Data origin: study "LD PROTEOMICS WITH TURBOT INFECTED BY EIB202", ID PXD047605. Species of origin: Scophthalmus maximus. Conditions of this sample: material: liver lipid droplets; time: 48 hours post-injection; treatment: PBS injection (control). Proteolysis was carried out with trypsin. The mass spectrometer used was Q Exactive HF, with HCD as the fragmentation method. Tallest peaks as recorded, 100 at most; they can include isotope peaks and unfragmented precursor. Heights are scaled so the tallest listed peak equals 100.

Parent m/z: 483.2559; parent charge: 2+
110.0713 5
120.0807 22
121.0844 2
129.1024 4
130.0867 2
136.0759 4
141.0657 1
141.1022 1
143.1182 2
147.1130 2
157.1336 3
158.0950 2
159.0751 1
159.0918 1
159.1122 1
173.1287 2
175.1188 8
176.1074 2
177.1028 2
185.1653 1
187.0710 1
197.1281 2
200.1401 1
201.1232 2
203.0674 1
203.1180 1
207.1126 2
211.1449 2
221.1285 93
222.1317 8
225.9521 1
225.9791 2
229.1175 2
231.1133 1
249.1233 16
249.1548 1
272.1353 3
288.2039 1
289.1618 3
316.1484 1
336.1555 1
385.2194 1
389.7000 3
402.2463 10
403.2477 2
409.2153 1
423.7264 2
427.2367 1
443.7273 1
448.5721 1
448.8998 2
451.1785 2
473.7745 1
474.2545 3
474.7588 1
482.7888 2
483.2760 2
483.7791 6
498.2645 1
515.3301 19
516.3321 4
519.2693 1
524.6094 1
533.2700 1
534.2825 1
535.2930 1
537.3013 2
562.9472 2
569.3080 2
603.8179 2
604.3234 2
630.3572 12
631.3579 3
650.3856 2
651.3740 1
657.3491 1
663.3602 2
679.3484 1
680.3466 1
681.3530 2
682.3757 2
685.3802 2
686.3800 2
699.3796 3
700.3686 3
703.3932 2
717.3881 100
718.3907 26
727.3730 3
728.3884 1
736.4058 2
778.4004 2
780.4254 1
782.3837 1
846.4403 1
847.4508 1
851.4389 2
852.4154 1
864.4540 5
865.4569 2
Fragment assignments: y1 at 175.12, y2 at 289.16, y3 at 402.25, y4 at 515.33, y5 at 630.36, y6 at 717.39, y7 at 864.45, b2 at 249.12, b3 at 336.16, b4 at 451.18, y1-NH3 at 158.10, y2-NH3 at 272.14, y3-NH3 at 385.22, y6-H2O at 699.38, y6-NH3 at 700.37, y7-H2O at 846.44, y7-H2O++ at 423.73, b2-H2O at 231.11, a2 at 221.13, parent-H2O++ at 474.25, internal-DI-CO at 201.12, internal-SD at 203.07, internal-DI at 229.12, internal-SDI at 316.15, imm F at 120.08, imm F M+1 at 121.08, a2 M+1 at 222.13, y3 M+1 at 403.25, parent-H2O++ M+1 at 474.76, y4 M+1 at 516.33, y5 M+1 at 631.36, y6 M+1 at 718.39, y7-H2O M+1 at 847.45, y7 M+1 at 865.46
Rank 1: TFSDILNR
Match confidence: confident
Next best: none
Mods: none
Formula: C42H68N12O14
Precursor mass error: -0.6 ppm
Explained intensity: 76%
Backbone bonds with an ion: 7 of 7
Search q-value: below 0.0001
Order taken from the database: none